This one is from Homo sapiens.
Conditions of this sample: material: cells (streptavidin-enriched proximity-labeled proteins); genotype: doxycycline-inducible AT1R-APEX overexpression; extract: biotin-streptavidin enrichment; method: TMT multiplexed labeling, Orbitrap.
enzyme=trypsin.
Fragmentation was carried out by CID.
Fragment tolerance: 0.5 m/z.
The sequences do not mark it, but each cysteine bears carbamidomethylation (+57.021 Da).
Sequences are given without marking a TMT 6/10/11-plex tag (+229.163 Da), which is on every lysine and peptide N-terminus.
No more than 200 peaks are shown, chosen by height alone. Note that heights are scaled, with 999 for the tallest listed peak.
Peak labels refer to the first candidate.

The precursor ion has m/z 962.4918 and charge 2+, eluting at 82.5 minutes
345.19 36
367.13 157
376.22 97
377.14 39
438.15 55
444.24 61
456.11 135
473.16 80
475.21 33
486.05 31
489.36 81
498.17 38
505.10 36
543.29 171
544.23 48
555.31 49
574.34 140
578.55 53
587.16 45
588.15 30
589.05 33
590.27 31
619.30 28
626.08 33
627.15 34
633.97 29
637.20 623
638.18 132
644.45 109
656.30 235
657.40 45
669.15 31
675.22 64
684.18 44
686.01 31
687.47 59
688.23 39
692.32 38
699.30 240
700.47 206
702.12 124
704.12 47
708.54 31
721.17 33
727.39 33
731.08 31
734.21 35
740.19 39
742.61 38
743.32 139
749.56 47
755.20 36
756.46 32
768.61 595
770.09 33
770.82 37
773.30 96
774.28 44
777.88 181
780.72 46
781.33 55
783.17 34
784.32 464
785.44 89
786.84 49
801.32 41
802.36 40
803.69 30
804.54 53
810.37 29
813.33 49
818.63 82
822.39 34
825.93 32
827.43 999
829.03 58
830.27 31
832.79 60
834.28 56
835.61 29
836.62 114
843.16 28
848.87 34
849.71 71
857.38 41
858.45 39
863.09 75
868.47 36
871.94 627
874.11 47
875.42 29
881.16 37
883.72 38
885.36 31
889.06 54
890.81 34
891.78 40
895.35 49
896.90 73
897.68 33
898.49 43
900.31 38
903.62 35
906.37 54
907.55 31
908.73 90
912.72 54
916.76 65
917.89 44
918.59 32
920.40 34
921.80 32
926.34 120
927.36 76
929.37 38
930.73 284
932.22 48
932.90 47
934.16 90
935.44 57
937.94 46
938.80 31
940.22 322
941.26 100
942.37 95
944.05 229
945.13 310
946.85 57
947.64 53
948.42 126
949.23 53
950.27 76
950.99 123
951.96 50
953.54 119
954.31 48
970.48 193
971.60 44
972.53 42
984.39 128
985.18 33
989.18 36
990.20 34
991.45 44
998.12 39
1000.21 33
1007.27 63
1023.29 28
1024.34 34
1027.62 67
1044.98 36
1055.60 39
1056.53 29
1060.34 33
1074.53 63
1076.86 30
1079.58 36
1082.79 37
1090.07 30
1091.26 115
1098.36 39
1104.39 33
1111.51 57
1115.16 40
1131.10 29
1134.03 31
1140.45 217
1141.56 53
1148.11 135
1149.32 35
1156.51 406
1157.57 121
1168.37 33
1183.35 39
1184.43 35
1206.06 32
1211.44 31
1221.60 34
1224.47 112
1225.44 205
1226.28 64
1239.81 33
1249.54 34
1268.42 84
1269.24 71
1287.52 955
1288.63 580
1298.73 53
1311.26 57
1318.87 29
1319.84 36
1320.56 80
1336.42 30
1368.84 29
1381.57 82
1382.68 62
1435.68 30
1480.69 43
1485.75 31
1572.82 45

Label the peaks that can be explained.
637.20 (y6), 1140.45 (y10), 1268.42 (y11 +Q), 1381.57 (y12 +L), 1480.69 (y13 +V), 345.19 (b1 +D), 444.24 (b2 +V), 543.29 (b3 +V), 656.30 (b4 +L), 784.32 (b5 +Q), 970.48 (b6 +W), 1156.51 (b8 +GE), 1287.52 (b9 +M), 1485.75 (b11 +PT), 953.54 (prec-H2O²⁺), 544.23 (b3 iso1), 638.18 (y6 iso1), 657.40 (b4 iso1), 785.44 (b5 iso1), 971.60 (b6 iso1), 1141.56 (y10 iso1), 1157.57 (b8 iso1), 1269.24 (y11 iso1), 1288.63 (b9 iso1), 1382.68 (y12 iso1)

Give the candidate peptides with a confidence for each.
- DVVLQWGEMPTSVAY (99%)